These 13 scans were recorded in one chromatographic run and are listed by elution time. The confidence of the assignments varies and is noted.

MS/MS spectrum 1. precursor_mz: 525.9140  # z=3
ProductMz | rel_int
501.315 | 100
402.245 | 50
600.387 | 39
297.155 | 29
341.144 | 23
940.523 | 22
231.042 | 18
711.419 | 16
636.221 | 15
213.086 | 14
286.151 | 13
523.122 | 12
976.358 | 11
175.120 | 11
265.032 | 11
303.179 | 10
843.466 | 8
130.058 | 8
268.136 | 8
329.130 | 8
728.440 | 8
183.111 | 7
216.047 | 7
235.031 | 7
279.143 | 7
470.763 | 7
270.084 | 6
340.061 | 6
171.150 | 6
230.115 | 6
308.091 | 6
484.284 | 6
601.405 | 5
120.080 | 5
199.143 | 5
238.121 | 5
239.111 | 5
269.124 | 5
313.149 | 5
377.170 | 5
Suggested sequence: NC[Glutathione]IPDQVVVQR
Confidence: tentative
Next best: NC[Glutathione]LPDQVVVQR - tentative
Leucine and isoleucine cannot be told apart here.
Fragment assignments for the first candidate:
mz,ion
171.150,internal-VV-CO
175.120,y1+
199.143,internal-VV
213.086,internal-PD
286.151,y2-NH3+
303.179,y2+
341.144,internal-PDQ
402.245,y3+
470.763,y8++
484.284,y4-NH3+
501.315,y4+
523.122,b2+
600.387,y5+
636.221,b3+
711.419,y6-NH3+
728.440,y6+
843.466,y7+
940.523,y8+
976.358,b6+

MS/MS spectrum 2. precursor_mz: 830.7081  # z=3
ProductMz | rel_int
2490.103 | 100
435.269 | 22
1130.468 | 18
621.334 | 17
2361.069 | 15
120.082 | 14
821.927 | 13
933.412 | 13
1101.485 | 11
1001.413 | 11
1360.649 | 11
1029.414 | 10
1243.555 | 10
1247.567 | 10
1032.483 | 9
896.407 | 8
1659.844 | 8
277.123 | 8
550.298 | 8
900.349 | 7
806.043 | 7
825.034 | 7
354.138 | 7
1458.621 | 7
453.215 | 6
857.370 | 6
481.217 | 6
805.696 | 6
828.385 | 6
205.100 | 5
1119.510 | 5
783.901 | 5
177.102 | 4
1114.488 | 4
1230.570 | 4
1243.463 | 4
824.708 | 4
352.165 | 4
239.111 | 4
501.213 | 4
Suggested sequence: GFFEVTHDVSQLTC[Glutathione]ADFLR
Confidence: good
Theoretical neutral mass: 2489.0991 Da
Bond coverage: 12 of 18
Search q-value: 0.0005
Fragment assignments:
mz,ion
120.082,imm. F
177.102,a2+
205.100,b2+
352.165,b3+
354.138,internal-THD
435.269,y3+
453.215,a4+
481.217,b4+
550.298,y4+
621.334,y5+
824.708,p-H2O+++
825.034,p-NH3+++
896.407,y13-H2O++
933.412,b8+
1029.414,y6+
1032.483,b9+
1101.485,b10-H2O+
1119.510,b10+
1130.468,y7+
1243.555,y8+
1247.567,b11+
1360.649,b12+
1458.621,y10+
2490.103,p+

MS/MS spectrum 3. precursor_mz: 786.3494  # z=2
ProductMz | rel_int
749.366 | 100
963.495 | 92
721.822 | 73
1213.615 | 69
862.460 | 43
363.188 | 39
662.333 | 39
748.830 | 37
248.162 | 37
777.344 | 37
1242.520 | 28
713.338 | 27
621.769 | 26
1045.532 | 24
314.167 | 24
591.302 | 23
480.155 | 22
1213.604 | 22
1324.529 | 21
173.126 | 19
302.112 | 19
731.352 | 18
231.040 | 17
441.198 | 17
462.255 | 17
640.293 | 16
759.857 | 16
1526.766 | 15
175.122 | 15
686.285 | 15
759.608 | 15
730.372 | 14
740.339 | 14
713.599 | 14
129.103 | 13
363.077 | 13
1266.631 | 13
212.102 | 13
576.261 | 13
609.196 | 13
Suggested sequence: SLC[Glutathione]TISAEVDTK
Confidence: good
Theoretical neutral mass: 1570.6855 Da
Bond coverage: 9 of 11
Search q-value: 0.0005
Fragment assignments:
mz,ion
129.103,y1-H2O+
173.126,a2+
248.162,y2+
363.188,y3+
462.255,y4+
591.302,y5+
609.196,b3+
662.333,y6+
686.285,y10++
731.352,y7-H2O+
749.366,y7+
777.344,p-H2O++
862.460,y8+
963.495,y9+
1324.529,b10+

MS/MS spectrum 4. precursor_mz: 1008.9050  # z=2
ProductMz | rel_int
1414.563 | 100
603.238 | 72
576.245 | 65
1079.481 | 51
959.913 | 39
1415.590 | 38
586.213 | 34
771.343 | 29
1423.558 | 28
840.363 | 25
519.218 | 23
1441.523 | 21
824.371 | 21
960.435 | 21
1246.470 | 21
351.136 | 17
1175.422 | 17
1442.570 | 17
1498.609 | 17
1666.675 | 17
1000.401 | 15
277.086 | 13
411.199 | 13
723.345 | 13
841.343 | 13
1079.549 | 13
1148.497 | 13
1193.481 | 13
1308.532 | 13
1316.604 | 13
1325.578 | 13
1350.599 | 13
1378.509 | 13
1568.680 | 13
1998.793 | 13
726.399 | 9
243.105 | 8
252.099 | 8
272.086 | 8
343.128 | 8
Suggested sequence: DSSANQPAS[Phospho]PGTTFGPAGQM[Oxidation]
Confidence: good
Theoretical neutral mass: 2015.7932 Da
Bond coverage: 7 of 19
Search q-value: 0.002
Fragment assignments:
mz,ion
272.086,b3-H2O+
277.086,y2-NH3+
343.128,b4-H2O+
351.136,y3+
411.199,internal-ANQP
519.218,y5+
576.245,y6+
586.213,b6-NH3+
603.238,b6+
824.371,y8+
840.363,b9-H3PO4+
959.913,p-H3PO4++
1000.401,p-NH3++
1079.481,y11+
1148.497,y12-H3PO4+
1175.422,b12-H2O+
1246.470,y12+
1316.604,y14-H3PO4+
1414.563,y14+
1423.558,b14-H2O+
1498.609,b15+
1568.680,b17-H3PO4+
1666.675,b17+

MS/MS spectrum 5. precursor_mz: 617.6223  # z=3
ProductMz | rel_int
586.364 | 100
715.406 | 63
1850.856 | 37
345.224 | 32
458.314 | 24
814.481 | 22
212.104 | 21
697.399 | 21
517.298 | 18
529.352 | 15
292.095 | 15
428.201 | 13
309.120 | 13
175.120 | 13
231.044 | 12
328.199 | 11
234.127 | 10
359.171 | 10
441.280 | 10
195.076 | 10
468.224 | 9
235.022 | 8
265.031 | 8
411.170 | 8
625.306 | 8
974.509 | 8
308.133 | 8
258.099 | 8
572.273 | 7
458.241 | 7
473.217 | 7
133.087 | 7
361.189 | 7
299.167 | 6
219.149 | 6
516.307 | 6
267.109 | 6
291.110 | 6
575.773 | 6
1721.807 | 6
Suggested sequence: NPNFVGC[Glutathione]VEGALGIR
Confidence: fair
Fragment assignments:
mz,ion
175.120,y1+
195.076,b2-NH3+
212.104,b2+
308.133,b3-H2O+
309.120,b3-NH3+
328.199,y3-NH3+
345.224,y3+
359.171,internal-PNF
361.189,internal-NFV
441.280,y4-NH3+
458.241,internal-PNFV
458.314,y4+
473.217,b4+
529.352,y5+
572.273,b5+
586.364,y6+
697.399,y7-H2O+
715.406,y7+
814.481,y8+
1850.856,p+

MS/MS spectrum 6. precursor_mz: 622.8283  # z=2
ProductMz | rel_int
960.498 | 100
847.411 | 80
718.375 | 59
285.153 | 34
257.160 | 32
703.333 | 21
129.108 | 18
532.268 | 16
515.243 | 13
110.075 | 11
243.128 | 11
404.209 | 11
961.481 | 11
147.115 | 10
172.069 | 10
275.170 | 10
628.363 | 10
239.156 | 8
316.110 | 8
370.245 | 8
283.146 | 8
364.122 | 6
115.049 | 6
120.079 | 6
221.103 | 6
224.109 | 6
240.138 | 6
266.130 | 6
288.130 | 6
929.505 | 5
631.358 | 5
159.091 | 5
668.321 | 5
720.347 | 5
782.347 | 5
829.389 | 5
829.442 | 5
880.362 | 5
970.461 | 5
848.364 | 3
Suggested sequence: GGGILESVQEGAK
Confidence: firm
Theoretical neutral mass: 1243.6408 Da
Bond coverage: 9 of 12
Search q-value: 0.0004
Fragment assignments:
mz,ion
115.049,b2+
147.115,y1+
172.069,b3+
257.160,y3-H2O+
275.170,y3+
285.153,b4+
404.209,y4+
515.243,y5-NH3+
532.268,y5+
718.375,y7+
829.389,y8-H2O+
847.411,y8+
960.498,y9+
970.461,b10+

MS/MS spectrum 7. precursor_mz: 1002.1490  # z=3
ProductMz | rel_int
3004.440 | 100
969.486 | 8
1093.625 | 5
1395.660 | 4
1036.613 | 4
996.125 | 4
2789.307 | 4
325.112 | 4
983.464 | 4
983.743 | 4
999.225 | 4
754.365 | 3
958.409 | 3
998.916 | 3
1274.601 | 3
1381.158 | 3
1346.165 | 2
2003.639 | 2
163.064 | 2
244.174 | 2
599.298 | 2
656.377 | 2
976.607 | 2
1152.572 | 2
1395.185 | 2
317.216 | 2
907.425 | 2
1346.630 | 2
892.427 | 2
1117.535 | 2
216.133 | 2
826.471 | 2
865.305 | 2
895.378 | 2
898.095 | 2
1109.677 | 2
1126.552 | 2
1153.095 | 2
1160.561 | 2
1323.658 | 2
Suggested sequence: SKPSDGEAGESTKPTASGGS[Phospho]GPLGLGGGLQPK
Confidence: speculative
Next best: SKPSDGEAGESTKPTAS[Phospho]GGSGPLGLGGGLQPK - speculative; SKPSDGETGESAKPT[Phospho]ASGGSGPLGLGGGLQPK - speculative; SKPSDGEAGESTKPT[Phospho]ASGGSGPLGLGGGLQPK - speculative
Fragment assignments for the first candidate:
mz,ion
216.133,b2+
656.377,y7+
826.471,y9+
898.095,y29+++
907.425,b20-H3PO4++
958.409,b10+
969.486,p-H3PO4+++
996.125,p-H2O+++
1036.613,y11+
1093.625,y12+
1152.572,y25++
1274.601,b13+
1346.165,y30-H3PO4++
1346.630,y29++
1381.158,b30++
2789.307,y30+
3004.440,p+

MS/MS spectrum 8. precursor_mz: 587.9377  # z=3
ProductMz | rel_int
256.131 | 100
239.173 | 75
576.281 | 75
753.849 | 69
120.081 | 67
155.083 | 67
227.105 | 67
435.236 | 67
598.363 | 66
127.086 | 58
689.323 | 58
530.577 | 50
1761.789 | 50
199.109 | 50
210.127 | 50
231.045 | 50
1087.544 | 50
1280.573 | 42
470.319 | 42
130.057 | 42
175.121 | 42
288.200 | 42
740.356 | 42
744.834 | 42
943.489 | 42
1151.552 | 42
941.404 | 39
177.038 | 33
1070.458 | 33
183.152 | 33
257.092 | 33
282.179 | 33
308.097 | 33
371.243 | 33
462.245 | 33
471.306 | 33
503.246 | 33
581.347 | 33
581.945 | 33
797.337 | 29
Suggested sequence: GPTPEPLC[Glutathione]QVM[Oxidation]LR
Confidence: good
Theoretical neutral mass: 1760.7896 Da
Bond coverage: 7 of 12
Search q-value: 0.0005
Fragment assignments:
mz,ion
127.086,a2+
155.083,b2+
175.121,y1+
256.131,b3+
288.200,y2+
371.243,y3-CH4SO+
435.236,y3+
581.945,p-H2O+++
744.834,y10-H2O++
753.849,y10++
1070.458,y6+
1280.573,y8+

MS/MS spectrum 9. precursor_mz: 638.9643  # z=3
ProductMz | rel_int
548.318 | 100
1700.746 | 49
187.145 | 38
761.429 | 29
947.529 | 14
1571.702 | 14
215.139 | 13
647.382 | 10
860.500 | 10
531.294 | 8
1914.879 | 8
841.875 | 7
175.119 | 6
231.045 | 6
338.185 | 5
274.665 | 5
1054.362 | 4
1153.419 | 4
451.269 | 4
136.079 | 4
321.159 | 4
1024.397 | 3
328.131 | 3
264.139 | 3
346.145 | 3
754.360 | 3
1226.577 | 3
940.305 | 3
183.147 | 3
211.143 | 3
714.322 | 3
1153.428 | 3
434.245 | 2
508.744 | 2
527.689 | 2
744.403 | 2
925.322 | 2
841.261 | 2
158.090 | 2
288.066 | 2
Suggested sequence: TLPTM[Oxidation]C[Glutathione]SVNVPLYR
Confidence: fair
Fragment assignments:
mz,ion
158.090,y1-NH3+
175.119,y1+
187.145,a2+
211.143,internal-LP
215.139,b2+
274.665,y4++
321.159,y2-NH3+
328.131,internal-PTM[Oxidation]-H2O
338.185,y2+
346.145,internal-PTM[Oxidation]
434.245,y3-NH3+
451.269,y3+
531.294,y4-NH3+
548.318,y4+
647.382,y5+
744.403,y6-NH3+
761.429,y6+
841.875,y12-H2O++
860.500,y7+
947.529,y8+
1700.746,y12+
1914.879,p+

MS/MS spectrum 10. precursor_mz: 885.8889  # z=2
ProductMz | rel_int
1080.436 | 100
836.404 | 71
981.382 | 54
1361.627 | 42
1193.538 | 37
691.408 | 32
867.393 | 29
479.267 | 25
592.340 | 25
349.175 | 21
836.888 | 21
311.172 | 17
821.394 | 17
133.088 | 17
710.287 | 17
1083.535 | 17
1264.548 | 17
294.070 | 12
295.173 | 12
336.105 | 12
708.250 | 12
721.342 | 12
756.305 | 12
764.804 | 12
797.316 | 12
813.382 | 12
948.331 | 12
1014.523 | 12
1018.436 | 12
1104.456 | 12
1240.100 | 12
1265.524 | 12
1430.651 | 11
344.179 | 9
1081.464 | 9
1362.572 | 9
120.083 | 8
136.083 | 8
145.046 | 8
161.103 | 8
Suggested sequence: GAIS[Phospho]PAIVC[Carbamidomethyl]IEDDSDK via the M+1 peak
Confidence: good
Theoretical neutral mass: 1768.7590 Da
Bond coverage: 7 of 15
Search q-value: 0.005
Fragment assignments:
mz,ion
311.172,b4-H3PO4+
349.175,y3+
479.267,b6-H3PO4+
592.340,b7-H3PO4+
691.408,b8-H3PO4+
756.305,y13-NH3++
764.804,y13++
836.404,p-H3PO4++
981.382,y8+
1080.436,y9+
1193.538,y10+
1264.548,y11+
1361.627,y12+
1430.651,y13-H3PO4+

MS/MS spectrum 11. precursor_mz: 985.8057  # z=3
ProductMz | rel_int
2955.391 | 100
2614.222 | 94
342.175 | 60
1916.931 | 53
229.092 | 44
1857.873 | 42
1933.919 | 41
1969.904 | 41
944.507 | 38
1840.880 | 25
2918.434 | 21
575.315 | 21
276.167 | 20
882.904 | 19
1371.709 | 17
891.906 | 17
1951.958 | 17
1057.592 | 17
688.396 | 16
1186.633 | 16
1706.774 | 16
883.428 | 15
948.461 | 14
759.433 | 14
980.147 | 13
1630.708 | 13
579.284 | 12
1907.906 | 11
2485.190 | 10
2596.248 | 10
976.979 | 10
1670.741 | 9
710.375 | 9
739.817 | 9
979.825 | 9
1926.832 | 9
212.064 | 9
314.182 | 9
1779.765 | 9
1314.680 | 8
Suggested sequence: NNLPSAIFTAFC[Glutathione]GGAEIGQAIALDTR
Confidence: good
Theoretical neutral mass: 2954.3902 Da
Bond coverage: 14 of 25
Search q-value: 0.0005
Fragment assignments:
mz,ion
212.064,b2-NH3+
229.092,b2+
276.167,y2+
314.182,a3+
342.175,b3+
575.315,y5+
579.284,b6-H2O+
688.396,y6+
710.375,b7+
759.433,y7+
944.507,y9+
1057.592,y10+
1186.633,y11+
1314.680,y13+
1371.709,y14+
1779.765,y15+
1926.832,y16+
2596.248,y23-H2O+
2614.222,y23+
2955.391,p+

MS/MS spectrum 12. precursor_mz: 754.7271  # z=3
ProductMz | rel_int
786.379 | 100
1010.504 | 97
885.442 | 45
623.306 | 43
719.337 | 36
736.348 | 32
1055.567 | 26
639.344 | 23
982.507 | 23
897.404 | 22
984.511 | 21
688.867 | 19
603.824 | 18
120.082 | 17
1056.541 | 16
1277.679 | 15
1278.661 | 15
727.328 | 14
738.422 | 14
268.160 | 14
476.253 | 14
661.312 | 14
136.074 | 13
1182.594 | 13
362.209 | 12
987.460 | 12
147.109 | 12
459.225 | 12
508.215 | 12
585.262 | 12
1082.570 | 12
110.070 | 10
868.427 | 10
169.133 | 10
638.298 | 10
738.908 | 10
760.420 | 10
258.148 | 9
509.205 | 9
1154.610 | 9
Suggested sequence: AFAGNHELGLPVAVVYFNSQK via the M+1 peak
Confidence: firm
Theoretical neutral mass: 2260.1641 Da
Bond coverage: 11 of 20
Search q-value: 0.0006
Fragment assignments:
mz,ion
110.070,imm. H
120.082,imm. F
136.074,imm. Y
258.148,y2-NH3+
362.209,y3+
459.225,y4-NH3+
476.253,y4+
603.824,b12++
623.306,y5+
639.344,b13++
688.867,b14++
727.328,b7+
786.379,y6+
868.427,y7-NH3+
885.442,y7+
897.404,b9+
982.507,a10+
984.511,y8+
1010.504,b10+
1055.567,y9+
1154.610,y10+
1277.679,b13+

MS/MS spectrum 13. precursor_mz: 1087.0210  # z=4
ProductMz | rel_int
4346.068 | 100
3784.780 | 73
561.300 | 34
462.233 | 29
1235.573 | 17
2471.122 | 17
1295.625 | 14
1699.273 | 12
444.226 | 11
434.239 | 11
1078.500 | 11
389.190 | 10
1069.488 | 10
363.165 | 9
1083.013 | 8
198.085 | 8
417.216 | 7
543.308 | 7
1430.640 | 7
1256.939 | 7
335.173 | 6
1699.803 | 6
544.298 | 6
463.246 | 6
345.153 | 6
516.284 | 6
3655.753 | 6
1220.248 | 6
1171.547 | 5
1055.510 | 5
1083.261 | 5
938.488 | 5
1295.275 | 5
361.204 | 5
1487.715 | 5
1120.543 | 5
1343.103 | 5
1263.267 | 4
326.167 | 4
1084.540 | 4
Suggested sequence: GSAFVVPPGHPVVEISSSQGSSNLQVVC[Glutathione]FEINAERNER
Confidence: speculative
Fragment assignments:
mz,ion
198.085,b3-H2O+
335.173,a4+
345.153,b4-H2O+
363.165,b4+
389.190,internal-PPGH
434.239,a5+
444.226,b5-H2O+
462.233,b5+
561.300,b6+
938.488,b19++
1235.573,y19++
1295.275,y33+++
1343.103,y21++
3784.780,y32+

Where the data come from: Experimental condition: organism: Hordeum vulgare; strain: Golden Promise; material: embryo; extract: phosphopeptide enrichment (HAMMOC, titania). enzyme=trypsin. The instrument used was TripleTOF 5600.